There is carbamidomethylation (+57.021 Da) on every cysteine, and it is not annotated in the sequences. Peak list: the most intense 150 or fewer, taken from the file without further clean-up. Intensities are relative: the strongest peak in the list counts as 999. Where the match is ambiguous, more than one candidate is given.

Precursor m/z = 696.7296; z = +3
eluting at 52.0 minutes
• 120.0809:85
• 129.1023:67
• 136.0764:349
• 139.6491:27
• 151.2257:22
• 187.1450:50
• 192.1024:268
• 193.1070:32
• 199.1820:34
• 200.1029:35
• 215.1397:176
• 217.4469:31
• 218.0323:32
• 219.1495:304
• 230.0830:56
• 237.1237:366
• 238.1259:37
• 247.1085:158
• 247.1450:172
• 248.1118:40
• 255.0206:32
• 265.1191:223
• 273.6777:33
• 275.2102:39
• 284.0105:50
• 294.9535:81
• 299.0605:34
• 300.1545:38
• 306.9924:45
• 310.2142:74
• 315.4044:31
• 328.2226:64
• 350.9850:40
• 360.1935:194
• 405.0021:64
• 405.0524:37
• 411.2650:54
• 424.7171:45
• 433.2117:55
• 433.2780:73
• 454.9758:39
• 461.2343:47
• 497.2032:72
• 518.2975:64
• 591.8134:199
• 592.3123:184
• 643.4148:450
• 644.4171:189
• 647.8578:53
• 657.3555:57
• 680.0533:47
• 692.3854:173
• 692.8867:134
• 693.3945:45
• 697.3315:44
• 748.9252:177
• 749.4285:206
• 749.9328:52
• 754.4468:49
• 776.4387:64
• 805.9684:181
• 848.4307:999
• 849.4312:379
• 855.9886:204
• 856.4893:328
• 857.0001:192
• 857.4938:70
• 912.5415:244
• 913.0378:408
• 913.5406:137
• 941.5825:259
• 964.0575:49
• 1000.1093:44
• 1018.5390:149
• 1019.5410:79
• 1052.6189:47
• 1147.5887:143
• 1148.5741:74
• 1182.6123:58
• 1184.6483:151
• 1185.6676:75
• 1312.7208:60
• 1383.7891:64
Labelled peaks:
- y(2), 275.2102
- y(4), 433.2780
- y(6), 643.4148
- y(9), 941.5825
- y(11), 1184.6483
- y(12), 1312.7208
- y(13)++, 692.3854
- y(14)++, 748.9252
- y(16)++, 855.9886
- y(17)++, 912.5415
- b(2), 265.1191
- b(10), 1147.5887
- y(1)-H2O, 129.1023
- y(7)-NH3, 754.4468
- y(10)-NH3, 1052.6189
- y(12)-H2O++, 647.8578
- b(2)-H2O, 247.1085
- b(3)-H2O, 360.1935
- b(4)-H2O, 461.2343
- a(2), 237.1237
- int LTL-H2O, 310.2142
- int LTL, 328.2226
- imm(Y), 136.0764
- a(2) 13C, 238.1259
- b(2)-H2O 13C, 248.1118
- y(6) 13C, 644.4171
- y(13)++ 13C, 692.8867
- y(13)++ 13C2, 693.3945
- y(14)++ 13C, 749.4285
- y(14)++ 13C2, 749.9328
- y(16)++ 13C, 856.4893
- y(17)++ 13C, 913.0378
- y(17)++ 13C2, 913.5406
Assignment: YTLTLLAQDQGLQPLSAKK
Match probability: 99%
Formula: C94H158N24O29
Precursor mass error: +2.1 ppm
Explained intensity: 50%
From protein: Protocadherin-12 (PCDH12, Q9NPG4)
Species: Homo sapiens
Precursor neutral mass: 2087.167 Da
Stretches of unproven order: Y1-T2, T4-L5, D9-Q10, G11-Q13, P14-L15, S16-A17

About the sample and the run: Sample origin: Homo sapiens. Digestion was done with trypsin. Fragmentation used: HCD.